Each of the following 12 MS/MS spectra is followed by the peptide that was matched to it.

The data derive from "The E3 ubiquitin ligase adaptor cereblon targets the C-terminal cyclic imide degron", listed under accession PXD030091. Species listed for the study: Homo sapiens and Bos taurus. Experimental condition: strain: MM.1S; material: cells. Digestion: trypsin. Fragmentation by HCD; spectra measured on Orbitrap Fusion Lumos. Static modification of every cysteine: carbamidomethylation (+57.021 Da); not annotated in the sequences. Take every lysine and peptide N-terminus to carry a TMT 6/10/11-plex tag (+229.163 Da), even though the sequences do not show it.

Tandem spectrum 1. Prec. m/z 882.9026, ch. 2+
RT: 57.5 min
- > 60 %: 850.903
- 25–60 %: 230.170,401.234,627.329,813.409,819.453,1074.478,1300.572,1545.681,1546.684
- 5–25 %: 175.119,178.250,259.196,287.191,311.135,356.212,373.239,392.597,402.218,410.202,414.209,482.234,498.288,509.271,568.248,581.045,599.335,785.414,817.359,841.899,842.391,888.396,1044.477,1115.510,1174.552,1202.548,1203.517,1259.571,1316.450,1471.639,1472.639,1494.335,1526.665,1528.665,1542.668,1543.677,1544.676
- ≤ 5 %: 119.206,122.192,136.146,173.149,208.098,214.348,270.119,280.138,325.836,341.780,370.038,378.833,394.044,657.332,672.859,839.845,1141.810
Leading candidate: GNPEWACASGPM[+15.9949]SR
Confidence in the match: near certain
PTMs: oxidation on M12 | Calculated mass: 1763.7922 Da | Mass error: -0.9 ppm | Protein match: Semaphorin-4A (SEMA4A, Q9H3S1)
Matched peaks: 175.119 y1, 287.191 b1, 401.234 b2, 498.288 b3, 627.329 b4, 813.409 b5, 1044.477 b7, 1115.510 b8, 1202.548 b9, 1259.571 b10, 657.332 y7-64, 817.359 y8-64, 888.396 y9-64, 1074.478 y10-64, 1203.517 y11-64, 1300.572 y12-64, 259.196 a1, 373.239 a2, 599.335 a4, 785.414 a5, 1174.552 a9, 850.903 parent-64^2, 230.170 tag ion

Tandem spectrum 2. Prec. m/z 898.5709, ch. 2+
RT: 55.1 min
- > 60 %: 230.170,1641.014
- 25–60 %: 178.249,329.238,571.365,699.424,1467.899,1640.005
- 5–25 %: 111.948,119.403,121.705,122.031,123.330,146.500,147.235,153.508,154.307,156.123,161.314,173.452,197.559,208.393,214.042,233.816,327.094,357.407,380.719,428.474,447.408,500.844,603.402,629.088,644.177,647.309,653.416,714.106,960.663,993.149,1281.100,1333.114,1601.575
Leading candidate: VLEQHKLNK
Confidence in the match: near certain
PTMs: only the fixed ones | Calculated mass: 1795.1288 Da | Mass error: -0.9 ppm
Matched peaks: 603.402 y3, 960.663 y4, 1467.899 y8, 329.238 b1, 571.365 b3, 699.424 b4, 230.170 tag ion

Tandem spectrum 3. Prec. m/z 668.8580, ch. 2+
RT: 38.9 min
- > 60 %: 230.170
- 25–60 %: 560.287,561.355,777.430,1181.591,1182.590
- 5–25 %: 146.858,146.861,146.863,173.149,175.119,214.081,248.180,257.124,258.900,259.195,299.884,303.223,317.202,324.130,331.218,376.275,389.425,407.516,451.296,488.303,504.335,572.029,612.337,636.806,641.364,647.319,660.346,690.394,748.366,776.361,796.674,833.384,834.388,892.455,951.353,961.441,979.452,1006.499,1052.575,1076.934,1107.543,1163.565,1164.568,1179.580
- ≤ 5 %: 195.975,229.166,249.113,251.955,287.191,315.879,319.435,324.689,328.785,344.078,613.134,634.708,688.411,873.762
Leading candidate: TNDSEGQK
Confidence in the match: near certain
PTMs: only the fixed ones | Calculated mass: 1335.7036 Da | Mass error: -1.6 ppm | Protein match: Nucleolar GTP-binding protein 2 (GNL2, Q13823)
Matched peaks: 376.275 y1, 504.335 y2, 561.355 y3, 690.394 y4, 777.430 y5, 892.455 y6, 1006.499 y7, 331.218 b1, 560.287 b3, 647.319 b4, 776.361 b5, 833.384 b6, 961.441 b7, 303.223 a1, 748.366 a5, 660.346 parent-17^2, 230.170 tag ion, 834.388 b6 isotope

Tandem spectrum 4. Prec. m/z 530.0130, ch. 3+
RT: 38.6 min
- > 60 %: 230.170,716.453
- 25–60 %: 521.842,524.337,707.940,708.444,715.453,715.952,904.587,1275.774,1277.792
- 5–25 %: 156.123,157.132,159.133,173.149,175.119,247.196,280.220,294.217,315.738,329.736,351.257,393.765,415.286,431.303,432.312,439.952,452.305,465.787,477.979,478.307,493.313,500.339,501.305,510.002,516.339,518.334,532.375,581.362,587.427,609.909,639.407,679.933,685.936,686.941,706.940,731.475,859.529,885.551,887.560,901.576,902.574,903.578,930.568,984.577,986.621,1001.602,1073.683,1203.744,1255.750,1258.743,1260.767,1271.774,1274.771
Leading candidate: KAAGAGAAKR
Confidence in the match: near certain
PTMs: only the fixed ones | Calculated mass: 1587.0189 Da | Mass error: -1.1 ppm | Protein match: Histone H1.5 (H1-5, P16401)
Matched peaks: 175.119 y1, 532.375 y2, 731.475 y5, 859.529 y7, 930.568 y8, 465.787 y8^2, 1001.602 y9, 501.305 y9^2, 587.427 b1, 294.217 b1^2, 329.736 b2^2, 393.765 b4^2, 493.313 b7^2, 984.577 y9-17, 524.337 parent-17^3, 230.170 tag ion

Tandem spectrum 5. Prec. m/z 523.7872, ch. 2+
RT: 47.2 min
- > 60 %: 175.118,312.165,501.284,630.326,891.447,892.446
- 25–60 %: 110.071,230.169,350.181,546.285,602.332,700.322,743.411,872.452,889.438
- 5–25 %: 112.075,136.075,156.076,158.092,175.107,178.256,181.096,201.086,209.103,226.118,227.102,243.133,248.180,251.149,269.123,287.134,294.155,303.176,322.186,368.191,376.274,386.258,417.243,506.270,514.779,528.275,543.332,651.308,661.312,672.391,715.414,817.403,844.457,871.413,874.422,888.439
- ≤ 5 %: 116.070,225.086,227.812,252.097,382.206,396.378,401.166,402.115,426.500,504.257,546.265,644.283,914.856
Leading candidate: GVDELER
Confidence in the match: near certain
PTMs: only the fixed ones | Calculated mass: 1045.5607 Da | Mass error: -0.8 ppm | Protein match: Transcription elongation factor A protein-like 8 (TCEAL8, Q8IYN2)
Matched peaks: 175.118 y1, 417.243 y3, 546.285 y4, 661.312 y5, 386.258 b2, 501.284 b3, 630.326 b4, 743.411 b5, 872.452 b6, 158.092 y1-17, 287.134 y2-17, 528.275 y4-18, 644.283 y5-17, 602.332 a4, 715.414 a5, 844.457 a6, 514.779 parent-18^2, 230.169 tag ion

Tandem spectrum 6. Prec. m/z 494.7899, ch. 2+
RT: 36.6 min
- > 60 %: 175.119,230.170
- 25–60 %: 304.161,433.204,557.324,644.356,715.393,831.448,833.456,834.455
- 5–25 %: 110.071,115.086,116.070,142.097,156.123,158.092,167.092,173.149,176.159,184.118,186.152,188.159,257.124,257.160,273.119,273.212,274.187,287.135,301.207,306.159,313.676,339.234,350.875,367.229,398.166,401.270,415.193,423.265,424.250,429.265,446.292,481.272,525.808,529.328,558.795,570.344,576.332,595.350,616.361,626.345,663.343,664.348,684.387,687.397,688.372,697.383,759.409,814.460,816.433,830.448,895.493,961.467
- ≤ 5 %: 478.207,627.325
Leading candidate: AQQSAVR
Confidence in the match: near certain
PTMs: only the fixed ones | Calculated mass: 987.5664 Da | Mass error: -1.2 ppm
Matched peaks: 175.119 y1, 274.187 y2, 688.372 y6, 301.207 b1, 429.265 b2, 557.324 b3, 644.356 b4, 715.393 b5, 814.460 b6, 158.092 y1-17, 257.160 y2-17, 626.345 b4-18, 627.325 b4-17, 697.383 b5-18, 273.212 a1, 401.270 a2, 529.328 a3, 616.361 a4, 687.397 a5, 287.135 internal QSA, 415.193 internal QQSA, 230.170 tag ion

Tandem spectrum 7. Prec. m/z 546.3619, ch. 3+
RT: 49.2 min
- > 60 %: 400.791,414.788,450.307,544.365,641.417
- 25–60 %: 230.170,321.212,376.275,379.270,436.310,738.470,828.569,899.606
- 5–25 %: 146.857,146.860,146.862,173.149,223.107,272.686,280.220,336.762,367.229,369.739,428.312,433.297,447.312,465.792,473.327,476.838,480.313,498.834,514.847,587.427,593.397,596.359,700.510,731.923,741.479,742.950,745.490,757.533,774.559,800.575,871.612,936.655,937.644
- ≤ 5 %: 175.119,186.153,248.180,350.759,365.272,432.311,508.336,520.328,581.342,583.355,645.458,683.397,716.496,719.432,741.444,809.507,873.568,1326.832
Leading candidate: KLGAAPPPAK
Confidence in the match: near certain
PTMs: only the fixed ones | Calculated mass: 1636.0644 Da | Mass error: -0.4 ppm
Matched peaks: 376.275 y1, 447.312 y2, 544.365 y3, 272.686 y3^2, 641.417 y4, 321.212 y4^2, 738.470 y5, 369.739 y5^2, 809.507 y6, 587.427 b1, 700.510 b2, 350.759 b2^2, 757.533 b3, 379.270 b3^2, 828.569 b4, 414.788 b4^2, 899.606 b5, 450.307 b5^2, 498.834 b6^2, 800.575 a4, 871.612 a5, 230.170 tag ion

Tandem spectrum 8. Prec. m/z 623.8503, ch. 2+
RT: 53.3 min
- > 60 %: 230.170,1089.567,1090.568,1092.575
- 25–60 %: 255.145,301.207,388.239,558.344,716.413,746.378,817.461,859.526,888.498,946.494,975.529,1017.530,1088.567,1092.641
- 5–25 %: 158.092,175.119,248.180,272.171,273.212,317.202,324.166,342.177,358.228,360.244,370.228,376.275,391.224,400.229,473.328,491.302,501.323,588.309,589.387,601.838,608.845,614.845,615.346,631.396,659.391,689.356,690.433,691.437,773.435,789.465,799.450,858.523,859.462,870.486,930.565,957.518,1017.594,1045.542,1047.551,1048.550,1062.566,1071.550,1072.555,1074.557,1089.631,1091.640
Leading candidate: ASLGTGTASPR
Confidence in the match: near certain
PTMs: only the fixed ones | Calculated mass: 1245.6880 Da | Mass error: -1.6 ppm | Protein match: Bridging integrator 2 (BIN2, Q9UBW5)
Matched peaks: 175.119 y1, 272.171 y2, 588.309 y6, 689.356 y7, 746.378 y8, 859.462 y9, 946.494 y10, 301.207 b1, 388.239 b2, 501.323 b3, 558.344 b4, 659.391 b5, 716.413 b6, 817.461 b7, 888.498 b8, 975.529 b9, 158.092 y1-17, 255.145 y2-17, 342.177 y3-17, 370.228 b2-18, 799.450 b7-18, 870.486 b8-18, 957.518 b9-18, 273.212 a1, 360.244 a2, 473.328 a3, 631.396 a5, 789.465 a7, 614.845 parent-18^2, 230.170 tag ion

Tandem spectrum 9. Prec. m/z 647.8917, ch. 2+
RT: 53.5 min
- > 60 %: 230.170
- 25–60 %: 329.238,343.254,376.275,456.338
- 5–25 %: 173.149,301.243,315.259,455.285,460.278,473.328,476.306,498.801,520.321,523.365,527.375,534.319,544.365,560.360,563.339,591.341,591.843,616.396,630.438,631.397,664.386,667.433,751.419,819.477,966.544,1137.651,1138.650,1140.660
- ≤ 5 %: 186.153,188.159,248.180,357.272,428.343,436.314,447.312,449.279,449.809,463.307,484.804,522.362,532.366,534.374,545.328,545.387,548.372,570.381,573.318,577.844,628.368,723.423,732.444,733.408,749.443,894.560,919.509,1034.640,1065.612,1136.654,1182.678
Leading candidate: VFSTSPAK
Confidence in the match: near certain
PTMs: only the fixed ones | Calculated mass: 1293.7698 Da | Mass error: -0.8 ppm | Protein match: Calcium and integrin-binding protein 1 (CIB1, Q99828)
Matched peaks: 376.275 y1, 447.312 y2, 544.365 y3, 631.397 y4, 732.444 y5, 819.477 y6, 966.544 y7, 329.238 b1, 476.306 b2, 563.339 b3, 664.386 b4, 751.419 b5, 919.509 b7, 545.328 b3-18, 733.408 b5-18, 301.243 a1, 723.423 a5, 230.170 tag ion

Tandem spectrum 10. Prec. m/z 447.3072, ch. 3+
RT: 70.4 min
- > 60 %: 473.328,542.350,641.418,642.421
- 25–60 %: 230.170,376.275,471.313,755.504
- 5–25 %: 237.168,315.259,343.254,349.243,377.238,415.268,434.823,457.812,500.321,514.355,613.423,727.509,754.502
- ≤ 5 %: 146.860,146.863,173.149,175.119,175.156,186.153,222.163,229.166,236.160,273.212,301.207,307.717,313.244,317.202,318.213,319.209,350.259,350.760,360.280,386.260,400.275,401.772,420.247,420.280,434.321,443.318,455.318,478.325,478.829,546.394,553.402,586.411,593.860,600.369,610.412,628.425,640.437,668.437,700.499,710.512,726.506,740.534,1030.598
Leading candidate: LLGQLLPK
Confidence in the match: near certain
PTMs: only the fixed ones | Calculated mass: 1338.9005 Da | Mass error: -0.5 ppm | Protein match: Suppressor APC domain containing 2 (SAPCD2, G3N2N2)
Matched peaks: 376.275 y1, 473.328 y2, 237.168 y2^2, 586.411 y3, 343.254 b1, 641.418 b4, 754.502 b5, 455.318 y2-18, 315.259 a1, 613.423 a4, 726.506 a5, 230.170 tag ion

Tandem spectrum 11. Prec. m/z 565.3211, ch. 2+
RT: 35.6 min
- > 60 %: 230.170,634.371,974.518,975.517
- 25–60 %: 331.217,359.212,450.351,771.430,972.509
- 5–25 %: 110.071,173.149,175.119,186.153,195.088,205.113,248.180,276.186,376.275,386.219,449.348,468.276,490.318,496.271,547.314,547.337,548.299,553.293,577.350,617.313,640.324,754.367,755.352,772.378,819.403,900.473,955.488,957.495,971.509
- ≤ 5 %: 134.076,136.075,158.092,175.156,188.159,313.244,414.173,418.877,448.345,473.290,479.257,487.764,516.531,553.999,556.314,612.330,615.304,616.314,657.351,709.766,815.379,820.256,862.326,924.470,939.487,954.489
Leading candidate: EHSGGGK
Confidence in the match: near certain
PTMs: only the fixed ones | Calculated mass: 1128.6293 Da | Mass error: -1.5 ppm | Protein match: Zinc finger protein 516 (ZNF516, Q92618)
Matched peaks: 376.275 y1, 490.318 y3, 547.337 y4, 634.371 y5, 771.430 y6, 386.219 y6^2, 359.212 b1, 496.271 b2, 640.324 b4, 754.367 b6, 473.290 y3-17, 331.217 a1, 468.276 a2, 612.330 a4, 556.314 parent-18^2, 110.071 imm H, 230.170 tag ion

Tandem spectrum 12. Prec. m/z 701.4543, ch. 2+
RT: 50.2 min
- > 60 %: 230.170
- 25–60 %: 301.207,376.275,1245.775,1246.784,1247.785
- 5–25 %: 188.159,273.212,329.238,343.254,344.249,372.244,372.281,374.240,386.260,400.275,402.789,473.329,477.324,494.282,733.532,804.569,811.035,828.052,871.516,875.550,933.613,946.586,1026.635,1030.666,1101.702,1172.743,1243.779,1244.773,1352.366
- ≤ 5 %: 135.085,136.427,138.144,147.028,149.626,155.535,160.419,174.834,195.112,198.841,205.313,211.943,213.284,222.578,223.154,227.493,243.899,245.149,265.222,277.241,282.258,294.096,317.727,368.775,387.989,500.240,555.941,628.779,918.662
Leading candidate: AAPEAKK
Confidence in the match: near certain
PTMs: only the fixed ones | Calculated mass: 1400.8960 Da | Mass error: -1.4 ppm
Matched peaks: 376.275 y1, 733.532 y2, 804.569 y3, 933.613 y4, 1030.666 y5, 1101.702 y6, 301.207 b1, 372.244 b2, 1026.635 b6, 273.212 a1, 344.249 a2, 230.170 tag ion